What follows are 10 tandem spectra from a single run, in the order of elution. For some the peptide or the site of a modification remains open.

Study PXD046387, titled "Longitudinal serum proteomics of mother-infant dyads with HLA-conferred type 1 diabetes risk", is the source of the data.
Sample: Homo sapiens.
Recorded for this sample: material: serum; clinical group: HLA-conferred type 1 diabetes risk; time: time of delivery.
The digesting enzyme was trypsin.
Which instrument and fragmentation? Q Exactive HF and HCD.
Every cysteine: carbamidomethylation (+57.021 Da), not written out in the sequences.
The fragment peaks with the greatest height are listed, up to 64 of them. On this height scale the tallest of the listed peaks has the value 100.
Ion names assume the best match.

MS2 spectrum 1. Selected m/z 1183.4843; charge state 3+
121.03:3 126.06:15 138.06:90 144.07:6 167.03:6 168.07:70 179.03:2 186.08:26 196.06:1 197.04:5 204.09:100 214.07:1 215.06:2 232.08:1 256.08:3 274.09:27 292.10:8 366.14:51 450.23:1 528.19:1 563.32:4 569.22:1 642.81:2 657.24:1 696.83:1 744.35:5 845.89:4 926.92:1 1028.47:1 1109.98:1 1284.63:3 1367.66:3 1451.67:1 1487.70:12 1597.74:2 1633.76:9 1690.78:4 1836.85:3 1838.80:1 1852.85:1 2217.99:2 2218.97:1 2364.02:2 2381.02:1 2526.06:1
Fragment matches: y4+ = 450.23, y5+ = 563.32, HexNAc fragment = 138.06, HexNAc fragment = 144.07, HexNAc-2H2O = 168.07, HexNAc-H2O = 186.08, HexNAc = 204.09, NeuAc-H2O = 274.09, NeuAc = 292.10, HexHexNAc = 366.14, Hex2HexNAc = 528.19, Y0++ = 642.81, HexHexNAcNeuAc = 657.24, Y1++ = 744.35, Y2++ = 845.89, Y3++ = 926.92, Y0+ = 1284.63, Y1+ = 1487.70, Y1+Fuc+ = 1633.76, Y2+ = 1690.78, Y2+Fuc+ = 1836.85, Y3+ = 1852.85
Best hit: YKN[+2262.8143]NSDISSTR at M+1
Estimated confidence: strong
Chemical formula: C139H227N23O83
Monoisotopic mass: 3546.4249 Da
Explained intensity: 88%
Bonds covered: 2 of 10
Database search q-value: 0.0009

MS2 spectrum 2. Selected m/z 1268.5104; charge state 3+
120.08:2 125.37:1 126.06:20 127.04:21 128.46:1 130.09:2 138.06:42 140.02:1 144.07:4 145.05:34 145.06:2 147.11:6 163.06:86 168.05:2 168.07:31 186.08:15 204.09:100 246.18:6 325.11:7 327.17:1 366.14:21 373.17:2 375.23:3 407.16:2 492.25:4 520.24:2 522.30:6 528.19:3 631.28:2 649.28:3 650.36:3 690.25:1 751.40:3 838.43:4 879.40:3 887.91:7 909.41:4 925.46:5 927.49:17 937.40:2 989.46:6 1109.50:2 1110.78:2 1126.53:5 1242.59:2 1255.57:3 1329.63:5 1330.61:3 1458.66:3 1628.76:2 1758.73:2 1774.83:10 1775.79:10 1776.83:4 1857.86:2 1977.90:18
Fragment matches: y1+ = 147.11, y2+ = 246.18, y3+ = 375.23, y4+ = 522.30, y5+ = 650.36, y6+ = 751.40, y7+ = 838.43, y8+ = 925.46, y10+ = 1126.53, y11+ = 1255.57, b4+ = 407.16, b5+ = 520.24, b6+ = 649.28, b9+ = 937.40, y1-NH3+ = 130.09, y10-NH3+ = 1109.50, b6-H2O+ = 631.28, a5+ = 492.25, HexNAc fragment = 138.06, HexNAc fragment = 144.07, HexNAc-2H2O = 168.07, HexNAc-H2O = 186.08, HexNAc = 204.09, HexHexNAc = 366.14, Hex2HexNAc = 528.19, Y0++ = 887.91, Y1++ = 989.46, Y0+ = 1774.83, Y1+ = 1977.90, internal SDGL = 373.17, imm(F) = 120.08
Best hit: FSDGLESN[+2026.6870]SSTQFEVK at M+2
Estimated confidence: strong
Chemical formula: C152H241N21O90
Monoisotopic mass: 3800.4927 Da
Explained intensity: 57%
Bonds covered: 11 of 15
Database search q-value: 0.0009

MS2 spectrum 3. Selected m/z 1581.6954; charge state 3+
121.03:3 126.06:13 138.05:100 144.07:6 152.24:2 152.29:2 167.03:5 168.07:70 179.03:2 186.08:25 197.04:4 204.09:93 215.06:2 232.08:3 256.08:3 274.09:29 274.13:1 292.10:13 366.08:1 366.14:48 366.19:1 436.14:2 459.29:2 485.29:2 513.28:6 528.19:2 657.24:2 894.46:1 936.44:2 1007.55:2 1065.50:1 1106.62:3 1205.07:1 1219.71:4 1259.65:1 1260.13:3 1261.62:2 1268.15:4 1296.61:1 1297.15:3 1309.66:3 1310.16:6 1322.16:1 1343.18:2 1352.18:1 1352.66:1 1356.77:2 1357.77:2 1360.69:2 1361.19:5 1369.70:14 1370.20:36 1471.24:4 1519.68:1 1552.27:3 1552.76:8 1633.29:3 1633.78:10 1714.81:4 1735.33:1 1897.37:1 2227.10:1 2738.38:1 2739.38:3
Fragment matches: y4+ = 459.29, y8+ = 936.44, y9+ = 1065.50, b4+ = 513.28, b7+ = 894.46, b8+ = 1007.55, b9+ = 1106.62, b10+ = 1219.71, b11+ = 1356.77, a4+ = 485.29, HexNAc fragment = 138.05, HexNAc fragment = 144.07, HexNAc-2H2O = 168.07, HexNAc-H2O = 186.08, HexNAc = 204.09, NeuAc-H2O = 274.09, NeuAc = 292.10, HexHexNAc = 366.14, Hex2HexNAc = 528.19, HexHexNAcNeuAc = 657.24, Y0++ = 1268.15, Y1++ = 1369.70, Y2++ = 1471.24, Y3++ = 1552.27, Y4++ = 1633.29, Y1+ = 2738.38, b11+ isotope = 1357.77, Y1++ isotope = 1370.20, Y3++ isotope = 1552.76, Y4++ isotope = 1633.78, Y1+ isotope = 2739.38
Best hit: VYIHPFHLVIHNESTCEQLAK with an N-glycan of about 2206 Da, composition not settled, taking the precursor as the M+2 isotope peak
Estimated confidence: strong

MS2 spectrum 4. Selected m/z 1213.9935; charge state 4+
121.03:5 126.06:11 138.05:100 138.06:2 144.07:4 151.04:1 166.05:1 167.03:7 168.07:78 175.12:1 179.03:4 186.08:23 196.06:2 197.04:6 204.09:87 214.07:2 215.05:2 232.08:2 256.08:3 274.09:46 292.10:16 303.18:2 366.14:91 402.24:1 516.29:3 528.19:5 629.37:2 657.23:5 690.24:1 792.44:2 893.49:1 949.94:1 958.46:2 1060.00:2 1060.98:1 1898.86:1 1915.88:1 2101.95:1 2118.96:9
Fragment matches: y1+ = 175.12, y2+ = 303.18, y3+ = 402.24, y4+ = 516.29, y5+ = 629.37, y6+ = 792.44, y7+ = 893.49, HexNAc fragment = 138.05, HexNAc fragment = 144.07, HexNAc-2H2O = 168.07, HexNAc-H2O = 186.08, HexNAc = 204.09, NeuAc-H2O = 274.09, NeuAc = 292.10, HexHexNAc = 366.14, Hex2HexNAc = 528.19, HexHexNAcNeuAc = 657.23, Y0++ = 958.46, Y1++ = 1060.00, Y0+ = 1915.88, Y1+ = 2118.96
Best hit: QDQCIYN[+2935.0368]TTYLNVQR at M+2
Estimated confidence: strong
Chemical formula: C193H308N32O109S
Monoisotopic mass: 4849.9263 Da
Explained intensity: 90%
Bonds covered: 7 of 14
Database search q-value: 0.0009

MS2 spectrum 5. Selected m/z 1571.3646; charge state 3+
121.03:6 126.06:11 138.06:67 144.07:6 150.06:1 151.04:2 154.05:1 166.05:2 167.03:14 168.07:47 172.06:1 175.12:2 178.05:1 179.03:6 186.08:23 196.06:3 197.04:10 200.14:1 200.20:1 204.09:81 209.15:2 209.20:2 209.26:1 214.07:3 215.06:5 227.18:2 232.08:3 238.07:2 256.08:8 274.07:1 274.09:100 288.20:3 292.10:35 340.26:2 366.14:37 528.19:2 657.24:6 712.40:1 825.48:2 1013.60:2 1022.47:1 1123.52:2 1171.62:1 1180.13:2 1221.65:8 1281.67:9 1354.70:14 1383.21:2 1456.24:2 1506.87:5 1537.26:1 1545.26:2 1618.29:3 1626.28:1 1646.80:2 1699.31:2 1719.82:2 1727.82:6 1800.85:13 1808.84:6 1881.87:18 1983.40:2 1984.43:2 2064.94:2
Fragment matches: y1+ = 175.12, y2+ = 288.20, y8+ = 1022.47, y9+ = 1123.52, b2+ = 227.18, b3+ = 340.26, HexNAc fragment = 138.06, HexNAc fragment = 144.07, HexNAc-2H2O = 168.07, HexNAc-H2O = 186.08, HexNAc = 204.09, NeuAc-H2O = 274.09, NeuAc = 292.10, HexHexNAc = 366.14, Hex2HexNAc = 528.19, HexHexNAcNeuAc = 657.24, Y0++ = 1180.13, Y1++ = 1281.67, Y1+Fuc++ = 1354.70, Y2++ = 1383.21, Y2+Fuc++ = 1456.24, Y4++ = 1545.26, Y5++ = 1626.28
Best hit: ILILPSVTRN[+2350.8304]ETGPYQCEIR at M+2
Estimated confidence: strong
Chemical formula: C193H317N35O97S
Monoisotopic mass: 4709.0669 Da
Explained intensity: 73%
Bonds covered: 6 of 19
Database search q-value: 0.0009

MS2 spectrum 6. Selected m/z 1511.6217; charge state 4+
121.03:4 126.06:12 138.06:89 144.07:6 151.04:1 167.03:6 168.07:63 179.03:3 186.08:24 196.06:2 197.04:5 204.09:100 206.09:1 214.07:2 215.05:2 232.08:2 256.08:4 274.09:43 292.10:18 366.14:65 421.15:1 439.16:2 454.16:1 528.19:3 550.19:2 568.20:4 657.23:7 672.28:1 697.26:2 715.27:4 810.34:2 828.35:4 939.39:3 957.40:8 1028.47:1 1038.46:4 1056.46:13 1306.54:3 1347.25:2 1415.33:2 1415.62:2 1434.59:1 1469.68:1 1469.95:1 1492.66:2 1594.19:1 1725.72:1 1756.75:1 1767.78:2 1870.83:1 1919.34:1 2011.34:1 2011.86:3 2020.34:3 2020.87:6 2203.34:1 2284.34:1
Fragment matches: none made
Best hit: unassigned

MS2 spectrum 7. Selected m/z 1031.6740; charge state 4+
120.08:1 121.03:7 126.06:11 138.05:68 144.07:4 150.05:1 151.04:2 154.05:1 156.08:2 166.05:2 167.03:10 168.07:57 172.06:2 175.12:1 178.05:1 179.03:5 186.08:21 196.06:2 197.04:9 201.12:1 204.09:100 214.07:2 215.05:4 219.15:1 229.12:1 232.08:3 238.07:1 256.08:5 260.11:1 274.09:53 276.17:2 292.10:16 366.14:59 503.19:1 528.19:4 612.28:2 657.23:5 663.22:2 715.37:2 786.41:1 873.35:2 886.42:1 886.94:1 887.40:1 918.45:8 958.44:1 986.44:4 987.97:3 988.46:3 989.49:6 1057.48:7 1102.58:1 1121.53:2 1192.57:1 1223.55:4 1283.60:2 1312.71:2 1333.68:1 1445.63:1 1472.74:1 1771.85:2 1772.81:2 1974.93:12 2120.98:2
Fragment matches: y1+ = 175.12, y2+ = 276.17, y6+ = 715.37, y7+ = 786.41, b2+ = 260.11, b4+ = 503.19, b5+ = 663.22, b7+ = 873.35, b8+ = 986.44, b9+ = 1057.48, HexNAc fragment = 138.05, HexNAc fragment = 144.07, HexNAc-2H2O = 168.07, HexNAc-H2O = 186.08, HexNAc = 204.09, NeuAc-H2O = 274.09, NeuAc = 292.10, HexHexNAc = 366.14, Hex2HexNAc = 528.19, HexHexNAcNeuAc = 657.23, Y0++ = 886.42, Y1++ = 987.97, Y0+ = 1771.85, Y1+ = 1974.93, Y1+Fuc+ = 2120.98
Best hit: VCQDCPLLAPLN[+2350.8304]DTR at M+1
Estimated confidence: strong
Chemical formula: C163H268N28O90S2
Monoisotopic mass: 4121.6696 Da
Explained intensity: 79%
Bonds covered: 8 of 14
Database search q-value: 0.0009

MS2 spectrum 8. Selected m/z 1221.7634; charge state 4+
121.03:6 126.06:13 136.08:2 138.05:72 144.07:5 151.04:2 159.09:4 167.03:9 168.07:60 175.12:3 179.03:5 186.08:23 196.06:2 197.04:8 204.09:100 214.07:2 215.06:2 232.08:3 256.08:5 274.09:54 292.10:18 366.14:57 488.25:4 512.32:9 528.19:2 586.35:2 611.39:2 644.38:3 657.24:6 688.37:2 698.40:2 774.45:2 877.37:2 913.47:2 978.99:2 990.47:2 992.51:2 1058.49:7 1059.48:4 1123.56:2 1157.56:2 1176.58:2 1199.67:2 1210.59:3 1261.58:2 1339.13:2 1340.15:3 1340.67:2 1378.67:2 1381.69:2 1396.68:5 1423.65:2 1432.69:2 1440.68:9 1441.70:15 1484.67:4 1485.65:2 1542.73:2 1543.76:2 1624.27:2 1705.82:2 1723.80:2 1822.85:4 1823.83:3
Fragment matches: y1+ = 175.12, b5+ = 512.32, b6+ = 611.39, b7+ = 774.45, b9+ = 992.51, b10+ = 1123.56, b11+ = 1210.59, b12+ = 1396.68, b15+ = 1723.80, b16+ = 1822.85, b9-NH3++ = 488.25, b12-H2O+ = 1378.67, HexNAc fragment = 138.05, HexNAc fragment = 144.07, HexNAc-2H2O = 168.07, HexNAc-H2O = 186.08, HexNAc = 204.09, NeuAc-H2O = 274.09, NeuAc = 292.10, HexHexNAc = 366.14, Hex2HexNAc = 528.19, HexHexNAcNeuAc = 657.24, Y0++ = 1339.13, Y1++ = 1440.68, imm(Y) = 136.08, imm(W) = 159.09
Best hit: KALQAVYSMMSWPDDVPPEGWN[+2204.7724]R at M+2
Estimated confidence: strong
Chemical formula: C204H313N37O96S2
Monoisotopic mass: 4881.0189 Da
Explained intensity: 77%
Bonds covered: 10 of 22
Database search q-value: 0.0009

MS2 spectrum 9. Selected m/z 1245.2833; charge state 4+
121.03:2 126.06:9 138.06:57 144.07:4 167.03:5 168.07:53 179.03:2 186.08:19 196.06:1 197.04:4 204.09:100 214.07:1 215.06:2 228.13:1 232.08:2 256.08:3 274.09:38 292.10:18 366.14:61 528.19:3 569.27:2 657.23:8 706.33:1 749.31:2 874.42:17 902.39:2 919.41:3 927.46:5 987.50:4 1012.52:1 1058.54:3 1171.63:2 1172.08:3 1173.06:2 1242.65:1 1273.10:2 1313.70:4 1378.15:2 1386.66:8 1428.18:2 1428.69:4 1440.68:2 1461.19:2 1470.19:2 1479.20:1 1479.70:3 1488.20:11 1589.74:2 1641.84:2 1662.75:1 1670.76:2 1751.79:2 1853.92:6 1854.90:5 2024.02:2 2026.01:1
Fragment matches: y5+ = 569.27, y6+ = 706.33, y8+ = 874.42, y9+ = 987.50, y10+ = 1058.54, y11+ = 1171.63, y13+ = 1313.70, y16+ = 1641.84, y18+ = 1853.92, y18++ = 927.46, y20+ = 2024.02, y23++ = 1172.08, y25++ = 1273.10, b2+ = 228.13, b7+ = 749.31, b9+ = 919.41, b9-NH3+ = 902.39, HexNAc fragment = 138.06, HexNAc fragment = 144.07, HexNAc-2H2O = 168.07, HexNAc-H2O = 186.08, HexNAc = 204.09, NeuAc-H2O = 274.09, NeuAc = 292.10, HexHexNAc = 366.14, Hex2HexNAc = 528.19, HexHexNAcNeuAc = 657.23, Y0++ = 1386.66, Y1++ = 1488.20, Y2++ = 1589.74, Y3++ = 1670.76, Y4++ = 1751.79
Best hit: N[+2204.7724]ISDGFDGIPDNVDAALALPAHSYSGR at M+1
Estimated confidence: strong
Chemical formula: C204H318N40O103
Monoisotopic mass: 4976.0875 Da
Explained intensity: 88%
Bonds covered: 12 of 26
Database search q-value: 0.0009

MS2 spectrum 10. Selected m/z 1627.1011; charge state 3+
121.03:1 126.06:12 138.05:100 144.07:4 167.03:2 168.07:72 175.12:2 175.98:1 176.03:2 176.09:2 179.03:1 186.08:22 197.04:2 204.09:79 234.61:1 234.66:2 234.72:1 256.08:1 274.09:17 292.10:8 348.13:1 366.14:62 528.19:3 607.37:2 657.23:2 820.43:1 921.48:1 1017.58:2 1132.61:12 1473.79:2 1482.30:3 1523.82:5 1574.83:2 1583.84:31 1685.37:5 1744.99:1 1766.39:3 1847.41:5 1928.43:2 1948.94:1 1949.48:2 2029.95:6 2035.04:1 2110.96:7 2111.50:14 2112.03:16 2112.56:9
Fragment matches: y1+ = 175.12, y7+ = 820.43, y8+ = 921.48, b5+ = 607.37, b9+ = 1017.58, b10+ = 1132.61, b16+ = 1744.99, HexNAc fragment = 138.05, HexNAc fragment = 144.07, HexNAc-2H2O = 168.07, HexNAc-H2O = 186.08, HexNAc = 204.09, NeuAc-H2O = 274.09, NeuAc = 292.10, HexHexNAc = 366.14, Hex2HexNAc = 528.19, HexHexNAcNeuAc = 657.23, Y0++ = 1482.30, Y1++ = 1583.84, Y2++ = 1685.37, Y3++ = 1766.39, Y4++ = 1847.41, Y5++ = 1928.43
Best hit: LSLHRPALEDLLLGSEAN[+1913.6770]LTCTLTGLR at M+2
Estimated confidence: strong
Chemical formula: C201H338N42O94S
Monoisotopic mass: 4876.2680 Da
Explained intensity: 82%
Bonds covered: 7 of 26
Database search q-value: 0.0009